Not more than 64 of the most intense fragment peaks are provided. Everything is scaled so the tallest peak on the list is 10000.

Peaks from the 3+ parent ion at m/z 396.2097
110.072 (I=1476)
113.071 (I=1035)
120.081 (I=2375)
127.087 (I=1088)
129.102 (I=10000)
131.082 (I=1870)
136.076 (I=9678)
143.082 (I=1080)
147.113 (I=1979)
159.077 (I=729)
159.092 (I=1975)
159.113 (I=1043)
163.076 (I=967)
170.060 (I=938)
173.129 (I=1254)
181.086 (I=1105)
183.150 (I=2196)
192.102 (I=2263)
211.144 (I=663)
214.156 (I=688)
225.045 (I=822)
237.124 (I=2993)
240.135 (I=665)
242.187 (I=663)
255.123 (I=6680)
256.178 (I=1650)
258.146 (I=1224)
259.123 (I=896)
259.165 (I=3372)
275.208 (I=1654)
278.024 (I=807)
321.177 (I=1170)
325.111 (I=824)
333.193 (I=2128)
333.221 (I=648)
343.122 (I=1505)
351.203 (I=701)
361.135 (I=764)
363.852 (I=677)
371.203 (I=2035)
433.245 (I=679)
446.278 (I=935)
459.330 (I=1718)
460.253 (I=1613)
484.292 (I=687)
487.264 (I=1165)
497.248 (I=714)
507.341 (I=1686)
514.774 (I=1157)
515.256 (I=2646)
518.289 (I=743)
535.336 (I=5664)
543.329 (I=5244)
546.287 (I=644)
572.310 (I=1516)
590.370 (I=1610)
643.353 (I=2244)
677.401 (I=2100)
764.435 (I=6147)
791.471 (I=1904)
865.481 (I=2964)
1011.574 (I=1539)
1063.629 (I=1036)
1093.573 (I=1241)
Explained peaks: 147.113 [y_1+ +K], 275.208 [y_2+ +K], 459.330 [y_4+ +AL], 590.370 [y_5+ +M], 677.401 [y_6+ +S], 764.435 [y_7+ +S], 865.481 [y_8+ +T], 433.245 [y_8++], 514.774 [y_9++ +Y], 159.077 [b_2+ +GT], 129.102 [y_1-H2O+], 131.082 [a_2+], 136.076 [imm(Y)]
First choice: GTYTSSMALKK - 99%
Elemental formula: C51H87N13O17S
Calculated mass: 1185.6064 Da
Precursor mass error: +0.8 ppm
Share of listed intensity explained: 34%
Bonds covered: 8 of 10
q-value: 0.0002
Protein's organism: Homo sapiens

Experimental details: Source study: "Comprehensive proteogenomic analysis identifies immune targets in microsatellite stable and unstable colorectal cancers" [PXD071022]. Source organism: Homo sapiens. Recorded for this sample: material: primary tumor tissue (colon); clinical group: colorectal adenocarcinoma; extract: HLA class I peptides (W6/32 immunoprecipitation). No protease step here; the peptides were measured undigested. Tandem mass spectra were obtained on Orbitrap Ascend.